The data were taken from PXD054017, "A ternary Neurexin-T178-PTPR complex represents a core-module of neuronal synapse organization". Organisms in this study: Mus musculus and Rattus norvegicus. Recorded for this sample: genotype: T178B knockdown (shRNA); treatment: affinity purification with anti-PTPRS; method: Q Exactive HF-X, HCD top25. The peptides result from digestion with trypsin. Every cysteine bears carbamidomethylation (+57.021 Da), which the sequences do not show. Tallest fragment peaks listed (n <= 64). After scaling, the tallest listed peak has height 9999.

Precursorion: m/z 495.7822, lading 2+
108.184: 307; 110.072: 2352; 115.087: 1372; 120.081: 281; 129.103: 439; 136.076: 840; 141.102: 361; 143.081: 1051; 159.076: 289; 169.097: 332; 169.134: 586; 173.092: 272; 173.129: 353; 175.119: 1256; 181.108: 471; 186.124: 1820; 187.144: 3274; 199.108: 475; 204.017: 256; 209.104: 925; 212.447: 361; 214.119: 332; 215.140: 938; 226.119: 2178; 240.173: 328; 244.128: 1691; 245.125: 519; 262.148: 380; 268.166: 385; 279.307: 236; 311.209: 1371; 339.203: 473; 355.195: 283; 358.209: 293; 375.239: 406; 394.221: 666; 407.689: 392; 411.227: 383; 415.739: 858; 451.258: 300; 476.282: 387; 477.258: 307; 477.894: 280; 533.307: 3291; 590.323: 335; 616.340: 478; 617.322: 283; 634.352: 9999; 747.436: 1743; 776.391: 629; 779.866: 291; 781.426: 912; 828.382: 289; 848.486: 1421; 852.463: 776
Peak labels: 175.119 [y1 +R]; 262.148 [y2 +S]; 375.239 [y3 +L]; 476.282 [y4 +T]; 533.307 [y5 +G]; 634.352 [y6 +T]; 747.436 [y7 +I]; 848.486 [y8 +T]; 143.081 [b2 +AA]; 244.128 [b3 +T]; 616.340 [b7]; 245.125 [y2-NH3]; 358.209 [y3-NH3]; 617.322 [y6-NH3]; 415.739 [y8-H2O 2+]; 451.258 [y9-H2O 2+]; 226.119 [b3-H2O]; 339.203 [b4-H2O]; 115.087 [a2]; 159.076 [internal TG]; 173.092 [internal AT]; 187.144 [internal TI-CO]; 215.140 [internal TI]
Putative peptide: AATITGTLSR
Est. probability: 0.99
Mods: none | Monoisotopic mass: 989.5506 Da | Share of listed intensity explained: 64% | Bond coverage: 8 of 9 | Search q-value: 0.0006